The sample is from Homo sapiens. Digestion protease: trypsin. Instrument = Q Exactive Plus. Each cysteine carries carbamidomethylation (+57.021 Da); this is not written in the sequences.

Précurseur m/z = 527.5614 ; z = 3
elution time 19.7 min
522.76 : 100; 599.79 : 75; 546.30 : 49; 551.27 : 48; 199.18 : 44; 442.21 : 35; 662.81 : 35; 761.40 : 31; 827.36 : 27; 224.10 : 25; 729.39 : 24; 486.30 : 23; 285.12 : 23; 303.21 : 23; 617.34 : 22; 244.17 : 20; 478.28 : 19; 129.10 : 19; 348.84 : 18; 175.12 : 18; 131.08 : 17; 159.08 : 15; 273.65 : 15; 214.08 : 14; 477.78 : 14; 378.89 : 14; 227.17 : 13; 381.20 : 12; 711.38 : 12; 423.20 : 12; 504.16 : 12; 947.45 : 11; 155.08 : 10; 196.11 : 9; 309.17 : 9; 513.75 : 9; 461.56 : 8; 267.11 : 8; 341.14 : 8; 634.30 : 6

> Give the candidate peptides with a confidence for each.
ASGS[+79.9663]PGPGEGSAGGEKR (firm, 99%)

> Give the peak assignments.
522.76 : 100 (y11^2); 599.79 : 75 (y13^2); 546.30 : 49 (y5); 551.27 : 48 (y12^2); 199.18 : 44 (none); 442.21 : 35 (none); 662.81 : 35 (y15-H3PO4^2); 761.40 : 31 (y8); 827.36 : 27 (none); 224.10 : 25 (none); 729.39 : 24 (none); 486.30 : 23 (none); 285.12 : 23 (b4-H3PO4); 303.21 : 23 (y2); 617.34 : 22 (y6); 244.17 : 20 (none); 478.28 : 19 (none); 129.10 : 19 (none); 348.84 : 18 (none); 175.12 : 18 (y1); 131.08 : 17 (a2); 159.08 : 15 (b2); 273.65 : 15 (y5^2); 214.08 : 14 (none); 477.78 : 14 (none); 378.89 : 14 (none); 227.17 : 13 (none); 381.20 : 12 (y8^2); 711.38 : 12 (none); 423.20 : 12 (none); 504.16 : 12 (none); 947.45 : 11 (y10); 155.08 : 10 (internal PG); 196.11 : 9 (none); 309.17 : 9 (y6^2); 513.75 : 9 (y11-H2O^2); 461.56 : 8 (none); 267.11 : 8 (none); 341.14 : 8 (internal GPGE); 634.30 : 6 (y14-H3PO4^2)